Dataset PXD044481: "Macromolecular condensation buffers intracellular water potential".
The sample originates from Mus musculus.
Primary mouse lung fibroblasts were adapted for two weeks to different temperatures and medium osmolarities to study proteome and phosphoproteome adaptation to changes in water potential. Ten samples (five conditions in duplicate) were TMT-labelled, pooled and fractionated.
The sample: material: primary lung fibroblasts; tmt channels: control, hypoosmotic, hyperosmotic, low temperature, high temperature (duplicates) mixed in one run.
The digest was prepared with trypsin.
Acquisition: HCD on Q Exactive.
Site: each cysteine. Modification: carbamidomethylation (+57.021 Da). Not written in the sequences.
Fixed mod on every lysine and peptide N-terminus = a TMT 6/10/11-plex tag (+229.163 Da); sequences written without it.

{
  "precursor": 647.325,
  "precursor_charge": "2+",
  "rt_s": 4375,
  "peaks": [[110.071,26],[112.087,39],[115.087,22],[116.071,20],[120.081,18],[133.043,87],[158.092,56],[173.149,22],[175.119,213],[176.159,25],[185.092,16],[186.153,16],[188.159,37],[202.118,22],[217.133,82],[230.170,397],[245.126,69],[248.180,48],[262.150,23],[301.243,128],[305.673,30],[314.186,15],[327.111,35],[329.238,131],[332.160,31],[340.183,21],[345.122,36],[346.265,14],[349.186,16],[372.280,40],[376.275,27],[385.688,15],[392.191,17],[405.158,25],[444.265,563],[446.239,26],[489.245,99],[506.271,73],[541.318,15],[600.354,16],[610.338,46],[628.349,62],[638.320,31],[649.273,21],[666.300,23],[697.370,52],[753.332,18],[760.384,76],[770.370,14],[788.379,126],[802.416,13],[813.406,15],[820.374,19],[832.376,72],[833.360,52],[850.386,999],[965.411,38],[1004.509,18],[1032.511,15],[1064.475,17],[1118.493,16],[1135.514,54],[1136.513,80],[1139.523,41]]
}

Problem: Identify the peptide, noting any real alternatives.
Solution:
  VDPSCPFSR, 99%

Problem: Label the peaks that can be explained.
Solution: 175.119: y1+; 262.150: y2+; 506.271: y4+; 666.300: y5+; 753.332: y6+; 850.386: y7+; 965.411: y8+; 329.238: b1+; 444.265: b2+; 541.318: b3+; 628.349: b4+; 788.379: b5+; 158.092: y1-NH3+; 245.126: y2-NH3+; 392.191: y3-NH3+; 489.245: y4-NH3+; 649.273: y5-NH3+; 832.376: y7-H2O+; 833.360: y7-NH3+; 610.338: b4-H2O+; 770.370: b5-H2O+; 301.243: a1+; 600.354: a4+; 760.384: a5+; 638.320: precursor-H2O++; 185.092: int PS; 327.111: int PSC-H2O; 332.160: int PFS; 345.122: int PSC; 405.158: int CPF; 112.087: immonium R-NH3; 120.081: immonium F; 133.043: immonium C(cam); 230.170: cleaved tag